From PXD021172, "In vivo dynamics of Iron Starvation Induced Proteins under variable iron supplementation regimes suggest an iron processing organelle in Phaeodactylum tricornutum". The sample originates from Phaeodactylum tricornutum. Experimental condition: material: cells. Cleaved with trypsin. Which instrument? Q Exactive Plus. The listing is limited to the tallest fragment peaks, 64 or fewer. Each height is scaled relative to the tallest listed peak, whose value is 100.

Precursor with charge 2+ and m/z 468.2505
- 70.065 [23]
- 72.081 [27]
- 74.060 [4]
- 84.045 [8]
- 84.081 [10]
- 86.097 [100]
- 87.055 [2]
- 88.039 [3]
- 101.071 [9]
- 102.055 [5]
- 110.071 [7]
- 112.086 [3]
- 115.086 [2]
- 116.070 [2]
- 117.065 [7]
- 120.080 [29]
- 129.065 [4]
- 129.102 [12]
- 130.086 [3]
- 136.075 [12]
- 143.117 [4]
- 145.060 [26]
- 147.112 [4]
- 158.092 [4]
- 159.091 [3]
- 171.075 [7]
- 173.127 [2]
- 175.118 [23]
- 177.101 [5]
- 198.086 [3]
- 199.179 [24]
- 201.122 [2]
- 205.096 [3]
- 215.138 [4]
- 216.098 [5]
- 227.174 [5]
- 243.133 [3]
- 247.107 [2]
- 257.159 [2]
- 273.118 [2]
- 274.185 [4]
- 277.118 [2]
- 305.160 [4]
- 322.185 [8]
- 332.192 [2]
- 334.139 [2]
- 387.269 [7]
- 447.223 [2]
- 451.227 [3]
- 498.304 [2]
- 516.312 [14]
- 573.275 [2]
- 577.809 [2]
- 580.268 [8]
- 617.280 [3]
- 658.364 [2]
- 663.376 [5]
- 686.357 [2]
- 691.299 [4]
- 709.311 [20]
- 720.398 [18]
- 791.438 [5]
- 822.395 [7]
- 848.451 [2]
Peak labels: 175.118 -> y1 +R; 274.185 -> y2 +V; 387.269 -> y3 +L; 516.312 -> y4 +E; 663.376 -> y5 +F; 332.192 -> y5(2+); 720.398 -> y6 +G; 791.438 -> y7 +A; 848.451 -> y8 +G; 145.060 -> b2 +SG; 216.098 -> b3 +A; 273.118 -> b4 +G; 158.092 -> y1-NH3; 257.159 -> y2-NH3; 498.304 -> y4-H2O; 198.086 -> b3-H2O; 117.065 -> a2; 101.071 -> GA-CO internal; 129.065 -> GA internal; 177.101 -> GF-CO internal; 205.096 -> GF internal; 215.138 -> EL-CO internal; 243.133 -> EL internal; 277.118 -> FE internal; 334.139 -> GFE internal; 447.223 -> GFEL internal; 72.081 -> immonium V; 84.045 -> immonium E-H2O; 86.097 -> immonium L/I; 102.055 -> immonium E; 112.086 -> immonium R-NH3; 120.080 -> immonium F
Candidate: SGAGFELVR
Reliability: firm
Share of listed intensity explained: 63%
Backbone bonds with an ion: 8 of 8
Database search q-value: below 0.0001
From protein: Dihydropteridine reductase (PHATR_21181, B5Y453)
Taxon: Phaeodactylum tricornutum
Order not shown by the fragments: none